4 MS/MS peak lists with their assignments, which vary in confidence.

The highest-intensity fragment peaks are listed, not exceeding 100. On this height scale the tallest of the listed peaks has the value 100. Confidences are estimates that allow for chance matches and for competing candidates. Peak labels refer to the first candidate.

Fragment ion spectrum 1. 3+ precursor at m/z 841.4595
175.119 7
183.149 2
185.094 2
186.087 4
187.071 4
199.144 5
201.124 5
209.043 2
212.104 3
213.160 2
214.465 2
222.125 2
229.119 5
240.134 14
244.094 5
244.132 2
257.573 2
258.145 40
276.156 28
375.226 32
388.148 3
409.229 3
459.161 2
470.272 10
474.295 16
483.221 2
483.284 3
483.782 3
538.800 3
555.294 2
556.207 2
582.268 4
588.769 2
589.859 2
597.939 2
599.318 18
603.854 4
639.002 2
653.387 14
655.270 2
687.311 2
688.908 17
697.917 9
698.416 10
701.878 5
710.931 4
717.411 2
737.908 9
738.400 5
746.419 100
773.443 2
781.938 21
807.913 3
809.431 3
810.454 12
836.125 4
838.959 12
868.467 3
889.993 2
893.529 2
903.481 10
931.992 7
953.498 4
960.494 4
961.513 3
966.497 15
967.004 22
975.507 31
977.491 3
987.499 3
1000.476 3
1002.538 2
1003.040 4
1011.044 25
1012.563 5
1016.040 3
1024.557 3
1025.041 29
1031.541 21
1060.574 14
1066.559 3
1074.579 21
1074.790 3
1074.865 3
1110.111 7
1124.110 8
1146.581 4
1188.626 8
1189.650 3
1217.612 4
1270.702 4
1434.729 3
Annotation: 746.419: b13²⁺, 258.145: y2-H2O, 375.226: y3, 975.507: b19²⁺, 1025.041: b20²⁺, 276.156: y2, 967.004: b19-NH3²⁺, 1074.579: b21²⁺, 1031.541: y11, 781.938: b14²⁺, 599.318: b5, 688.908: b12²⁺, 474.295: y4, 966.497: b19-H2O²⁺, 653.387: b11²⁺, 838.959: b16²⁺, 810.454: b15²⁺, 470.272: b4, 903.481: y9, 737.908: b13-NH3²⁺, 1124.110: b22²⁺, 1188.626: b23²⁺, 931.992: b18²⁺, 201.124: VE-CO internal, 244.094: N(+0.98)AG internal, 229.119: VE internal, 199.144: VV internal, 1146.581: y12, 1217.612: y13, 603.854: b10²⁺, 186.087: AGG internal, 187.071: AN(+0.98) internal, 960.494: y10, 538.800: b9-NH3²⁺, 1016.040: b20-H2O²⁺, 483.782: b8²⁺ 13C, 483.284: b8²⁺, 717.411: y7, 213.160: IV internal, 244.132: GSV internal
Putative peptide: RALEEPIRQIVAN(+0.98)AGGEGSVVVEK, secure
Molecular formula: C108H184N32O37; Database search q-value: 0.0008; Neutral mass: 2521.357 Da

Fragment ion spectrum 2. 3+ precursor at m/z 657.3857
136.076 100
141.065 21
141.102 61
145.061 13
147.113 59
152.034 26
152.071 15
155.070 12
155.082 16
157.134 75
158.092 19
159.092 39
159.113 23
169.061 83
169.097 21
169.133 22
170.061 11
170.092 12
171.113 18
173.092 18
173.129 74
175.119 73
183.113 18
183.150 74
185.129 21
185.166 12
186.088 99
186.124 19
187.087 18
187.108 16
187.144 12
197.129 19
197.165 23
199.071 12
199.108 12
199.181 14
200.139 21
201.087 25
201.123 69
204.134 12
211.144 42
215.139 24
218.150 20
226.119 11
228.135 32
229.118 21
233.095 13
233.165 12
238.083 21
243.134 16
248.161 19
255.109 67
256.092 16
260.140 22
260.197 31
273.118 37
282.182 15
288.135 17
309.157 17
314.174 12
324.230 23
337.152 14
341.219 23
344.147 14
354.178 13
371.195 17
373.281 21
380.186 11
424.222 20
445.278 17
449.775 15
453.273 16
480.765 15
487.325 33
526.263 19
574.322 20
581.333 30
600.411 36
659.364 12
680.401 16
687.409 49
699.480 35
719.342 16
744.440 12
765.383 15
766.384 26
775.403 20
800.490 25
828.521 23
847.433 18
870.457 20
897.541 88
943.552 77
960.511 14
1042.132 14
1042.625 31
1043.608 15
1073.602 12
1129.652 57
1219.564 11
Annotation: 897.541: y8, 201.123: y2-NH3, 141.102: b2-H2O²⁺, 147.113: y1, 687.409: y6, 228.135: b4-H2O²⁺, 581.333: PILEQ internal, 800.490: y7, 324.230: LLP internal, 159.113: y3²⁺, 200.139: y2-H2O, 574.322: y5, 424.222: b7²⁺, 218.150: y2, 847.433: b7, 371.195: LEQ internal, 445.278: y4, 680.401: PILEQV internal, 453.273: PILE internal, 480.765: b8²⁺, 282.182: b2-NH3, 960.511: b8, 1073.602: b9
Putative peptide: K(+57.02)ISSMKDLLPILEQVAK, favoured; alternatively (+57.02)-KISSMKDLLPILEQVAK, outside chance
Same sequence; the site is what is uncertain.
Neutral mass: 1969.135 Da

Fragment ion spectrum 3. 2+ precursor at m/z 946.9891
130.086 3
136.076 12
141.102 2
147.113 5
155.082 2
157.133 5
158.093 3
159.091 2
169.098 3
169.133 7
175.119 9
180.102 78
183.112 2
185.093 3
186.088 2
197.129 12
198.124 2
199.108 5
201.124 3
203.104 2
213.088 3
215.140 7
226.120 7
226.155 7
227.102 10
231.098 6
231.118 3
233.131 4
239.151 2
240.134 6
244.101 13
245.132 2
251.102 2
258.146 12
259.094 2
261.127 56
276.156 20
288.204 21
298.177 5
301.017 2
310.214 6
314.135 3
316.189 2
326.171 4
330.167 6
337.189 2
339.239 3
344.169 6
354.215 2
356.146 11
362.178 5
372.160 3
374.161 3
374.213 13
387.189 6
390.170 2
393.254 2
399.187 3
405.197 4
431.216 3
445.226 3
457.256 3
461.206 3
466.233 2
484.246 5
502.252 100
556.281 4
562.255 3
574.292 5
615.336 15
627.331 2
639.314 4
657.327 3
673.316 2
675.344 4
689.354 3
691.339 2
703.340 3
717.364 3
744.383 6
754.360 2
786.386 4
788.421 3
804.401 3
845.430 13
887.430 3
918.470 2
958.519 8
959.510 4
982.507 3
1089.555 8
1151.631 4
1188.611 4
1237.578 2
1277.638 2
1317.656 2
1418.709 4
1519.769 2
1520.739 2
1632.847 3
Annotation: 502.252: y4, 261.127: b2, 276.156: y2, 615.336: y5, 374.213: b3, 845.430: y7, 258.146: y2-H2O, 197.129: b2-CH4SO, 356.146: PEE internal, 227.102: PE internal, 958.519: y8, 1089.555: y9, 215.140: LT internal, 387.189: y3-H2O, 744.383: y6, 231.098: TE internal, 330.167: TEV internal, 310.214: b3-CH4SO, 298.177: LTT-H2O internal, 484.246: y4-H2O, 147.113: y1, 362.178: M(+15.99)LT internal, 199.108: PE-CO internal, 233.131: a2, 1418.709: y12, 1188.611: y10, 405.197: y3, 457.256: b4-H2O, 185.093: TT-H2O internal, 461.206: TEVM internal, 431.216: TTEV internal, 130.086: y1-NH3, 213.088: TE-H2O internal, 231.118: VM internal, 1632.847: y14, 1519.769: y13, 245.132: MI internal, 316.189: LTT internal, 203.104: TT internal, 1317.656: y11, 259.094: EE internal
Putative peptide: LM(+15.99)LTTEVMITEIPEEK, secure
Molecular formula: C82H141N17O29S2; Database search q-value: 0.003; Neutral mass: 1891.964 Da

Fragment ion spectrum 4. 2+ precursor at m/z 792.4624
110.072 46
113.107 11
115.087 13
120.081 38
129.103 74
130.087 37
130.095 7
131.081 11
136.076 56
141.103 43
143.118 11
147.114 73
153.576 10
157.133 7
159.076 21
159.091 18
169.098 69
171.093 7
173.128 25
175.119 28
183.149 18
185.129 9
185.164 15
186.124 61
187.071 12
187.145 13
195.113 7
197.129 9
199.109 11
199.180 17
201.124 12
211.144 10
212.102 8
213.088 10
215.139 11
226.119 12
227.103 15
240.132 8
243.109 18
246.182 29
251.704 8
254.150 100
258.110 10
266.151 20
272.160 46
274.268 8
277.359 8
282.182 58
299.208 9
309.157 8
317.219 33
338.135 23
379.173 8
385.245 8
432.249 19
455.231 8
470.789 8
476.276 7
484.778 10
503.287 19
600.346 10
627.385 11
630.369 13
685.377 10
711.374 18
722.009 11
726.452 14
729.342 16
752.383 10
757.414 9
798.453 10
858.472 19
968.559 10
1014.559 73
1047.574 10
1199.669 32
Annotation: 254.150: b3-H2O, 129.103: y1-H2O, 147.114: y1, 1014.559: y10, 272.160: b3, 130.087: y1-NH3, 317.219: y3, 1199.669: y11, 246.182: y2, 159.076: b2, 858.472: y8, 503.287: y5, 432.249: y4, 726.452: b7, 627.385: b6, 131.081: a2, 258.110: ADA internal, 484.778: b9²⁺, 968.559: b9, 600.346: y11²⁺, 299.208: y3-H2O, 385.245: b4
Putative peptide: ASILK(+57.02)GVNQLADAVK, probable
Molecular formula: C69H122N20O22; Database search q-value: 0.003; Neutral mass: 1582.910 Da

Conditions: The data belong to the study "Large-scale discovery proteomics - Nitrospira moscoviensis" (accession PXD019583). Organism(s): Nitrospira moscoviensis. Digestion of the proteins employed trypsin. Instrument = Q Exactive.